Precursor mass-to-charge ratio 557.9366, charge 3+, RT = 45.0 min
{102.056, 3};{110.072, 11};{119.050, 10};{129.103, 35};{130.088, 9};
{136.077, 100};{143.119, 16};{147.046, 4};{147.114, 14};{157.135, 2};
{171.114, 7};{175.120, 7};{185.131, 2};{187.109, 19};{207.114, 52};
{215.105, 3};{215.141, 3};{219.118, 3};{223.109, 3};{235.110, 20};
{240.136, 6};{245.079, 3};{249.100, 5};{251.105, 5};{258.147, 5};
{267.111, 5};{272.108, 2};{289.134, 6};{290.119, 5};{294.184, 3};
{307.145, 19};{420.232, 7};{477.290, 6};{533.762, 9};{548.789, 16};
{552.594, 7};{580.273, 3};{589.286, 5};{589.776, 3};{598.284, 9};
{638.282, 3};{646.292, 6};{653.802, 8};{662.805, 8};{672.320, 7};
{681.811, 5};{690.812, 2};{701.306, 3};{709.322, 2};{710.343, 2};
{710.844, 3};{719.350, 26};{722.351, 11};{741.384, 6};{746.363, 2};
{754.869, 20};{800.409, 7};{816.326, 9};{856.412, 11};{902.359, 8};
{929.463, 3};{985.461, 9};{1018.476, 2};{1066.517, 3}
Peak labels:
- 147.114: y1
- 307.145: y2
- 420.232: y3
- 672.320: y5
- 800.409: y6
- 929.463: y7
- 1066.517: y8
- 533.762: y8^2
- 598.284: y9^2
- 662.805: y10^2
- 719.350: y11^2
- 754.869: y12^2
- 235.110: b2
- 129.103: y1-H2O
- 130.088: y1-NH3
- 289.134: y2-H2O
- 290.119: y2-NH3
- 589.286: y9-H2O^2
- 589.776: y9-NH3^2
- 653.802: y10-H2O^2
- 710.343: y11-H2O^2
- 710.844: y11-NH3^2
- 746.363: y12-NH3^2
- 207.114: a2
- 157.135: int AL-CO
- 185.131: int AL
- 240.136: int EK-H2O
- 249.100: int EH-H2O
- 258.147: int EK
- 267.111: int EH
- 102.056: immonium E
- 110.072: immonium H
- 136.077: immonium Y
Possible sequences:
- YALEEHEKDHLC[+57.0215]K | 0.99
Chemical formula: C72H110N20O24S; Mass error: +9.4 ppm; Bonds covered: 11 of 12; Source protein: Protein unc-13 homolog B (UNC13B, O14795); Location: 1017-1029; Stretches of unproven order: D9-H10

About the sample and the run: Sample source (organism): Homo sapiens. Conditions of this sample: material: cell line. Digestion protease: trypsin. Fragmented by HCD.